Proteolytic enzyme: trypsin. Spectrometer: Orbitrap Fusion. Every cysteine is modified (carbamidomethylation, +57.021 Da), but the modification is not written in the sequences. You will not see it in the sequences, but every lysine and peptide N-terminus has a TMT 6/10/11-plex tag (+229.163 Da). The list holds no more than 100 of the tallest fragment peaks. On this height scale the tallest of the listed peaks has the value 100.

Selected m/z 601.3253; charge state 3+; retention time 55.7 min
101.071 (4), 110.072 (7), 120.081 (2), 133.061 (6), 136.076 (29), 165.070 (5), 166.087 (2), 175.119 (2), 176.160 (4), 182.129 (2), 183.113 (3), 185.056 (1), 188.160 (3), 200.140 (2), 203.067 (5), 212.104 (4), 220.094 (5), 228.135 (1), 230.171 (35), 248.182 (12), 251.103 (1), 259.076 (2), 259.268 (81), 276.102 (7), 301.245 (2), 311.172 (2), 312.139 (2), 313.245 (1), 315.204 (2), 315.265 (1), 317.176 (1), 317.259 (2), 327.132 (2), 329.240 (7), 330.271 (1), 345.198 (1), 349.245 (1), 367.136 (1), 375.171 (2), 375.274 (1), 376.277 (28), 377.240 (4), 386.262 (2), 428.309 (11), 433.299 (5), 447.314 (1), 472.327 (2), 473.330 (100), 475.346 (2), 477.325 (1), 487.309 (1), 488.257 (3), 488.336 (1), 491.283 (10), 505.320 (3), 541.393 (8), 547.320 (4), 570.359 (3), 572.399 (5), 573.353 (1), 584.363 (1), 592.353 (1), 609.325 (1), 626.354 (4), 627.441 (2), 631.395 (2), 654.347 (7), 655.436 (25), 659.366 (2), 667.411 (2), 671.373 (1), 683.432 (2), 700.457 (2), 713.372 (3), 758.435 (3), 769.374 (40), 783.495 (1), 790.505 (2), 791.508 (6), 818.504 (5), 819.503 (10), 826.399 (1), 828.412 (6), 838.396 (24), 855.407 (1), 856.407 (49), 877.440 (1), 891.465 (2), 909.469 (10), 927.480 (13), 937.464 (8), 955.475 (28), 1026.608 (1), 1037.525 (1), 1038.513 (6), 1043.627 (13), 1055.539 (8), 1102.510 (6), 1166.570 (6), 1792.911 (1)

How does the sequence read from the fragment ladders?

Converting the precursor at m/z 601.3253 (3+) to neutral mass gives 1800.954 Da.

In the y series, reading runs from the C-terminus and begins at water plus a proton (19.018):
y1 376.277: +357.259 = K(+229.16)
y2 473.330: +97.053 = P
y3 572.399: +99.069 = V
y4 700.457: +128.058 = Q
From: last y ion; to: whole peptide (MH+); difference: 1101.50 = an open gap

b series, reading in from the N-terminus, initial value a proton (1.007):
b1 377.240: +376.233 = F with the terminal +229.16
b2 491.283: +114.043 = N
b3 654.347: +163.064 = Y
b4 769.374: +115.027 = D
b5 856.407: +87.033 = S
b6 955.475: +99.068 = V
b7 1102.510: +147.035 = M(+15.99)

It matches FNYDSVM(+15.99)QVPK, which is 1800.949 Da by calculation.

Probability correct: 0.99
Explained peaks:
376.277 y1
473.330 y2
572.399 y3
700.457 y4
713.372 y10++
377.240 b1
491.283 b2
654.347 b3
769.374 b4
856.407 b5
955.475 b6
1102.510 b7
683.432 y4-NH3
783.495 y5-CH4SO
838.396 b5-H2O
937.464 b6-H2O
1038.513 b7-CH4SO
1166.570 b8-CH4SO
349.245 a1
626.354 a3
828.412 a5
927.480 a6
185.056 int DS-H2O
200.140 int QV-CO
203.067 int DS
228.135 int QV
276.102 int M(+15.99)Q
375.171 int VM(+15.99)Q
101.071 Imm-Q
120.081 Imm-F
136.076 Imm-Y
230.171 whole tag